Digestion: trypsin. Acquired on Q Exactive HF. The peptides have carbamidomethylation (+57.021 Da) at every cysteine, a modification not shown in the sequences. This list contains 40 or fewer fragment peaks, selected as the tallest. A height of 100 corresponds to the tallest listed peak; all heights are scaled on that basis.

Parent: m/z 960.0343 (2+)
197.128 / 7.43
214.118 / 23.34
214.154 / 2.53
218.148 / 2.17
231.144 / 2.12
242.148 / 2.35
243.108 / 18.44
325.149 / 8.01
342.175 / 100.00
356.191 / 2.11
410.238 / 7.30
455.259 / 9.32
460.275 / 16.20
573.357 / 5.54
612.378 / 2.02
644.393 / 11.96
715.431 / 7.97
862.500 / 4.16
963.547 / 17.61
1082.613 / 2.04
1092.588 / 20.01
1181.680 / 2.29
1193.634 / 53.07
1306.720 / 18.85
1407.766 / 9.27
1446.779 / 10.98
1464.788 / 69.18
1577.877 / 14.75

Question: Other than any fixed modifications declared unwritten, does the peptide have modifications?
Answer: No reportable modification.

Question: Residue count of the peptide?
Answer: The peptide is 18 residues long.

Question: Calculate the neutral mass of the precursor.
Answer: M = (m/z − 1.00728) × 2 = 1918.054 Da.

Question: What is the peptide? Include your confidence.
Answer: VNQIGTLTETFAAIELAK 90%

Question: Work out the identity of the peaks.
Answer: 218.148 = y2+, 460.275 = y4+, 573.357 = y5+, 644.393 = y6+, 715.431 = y7+, 862.500 = y8+, 963.547 = y9+, 1092.588 = y10+, 1193.634 = y11+, 1306.720 = y12+, 1407.766 = y13+, 1464.788 = y14+, 1577.877 = y15+, 214.118 = b2+, 342.175 = b3+, 455.259 = b4+, 1446.779 = y14-H2O+, 325.149 = b3-NH3+, 214.154 = QI-CO internal, 242.148 = QI internal, 243.108 = NQ internal, 356.191 = NQI internal

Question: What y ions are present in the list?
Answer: y2, y4, y5, y6, y7, y8, y9, y10, y11, y12, y13, y14 and y15.

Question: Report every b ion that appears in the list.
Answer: b2, b3 and b4.

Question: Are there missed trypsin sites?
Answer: Missed sites: 0.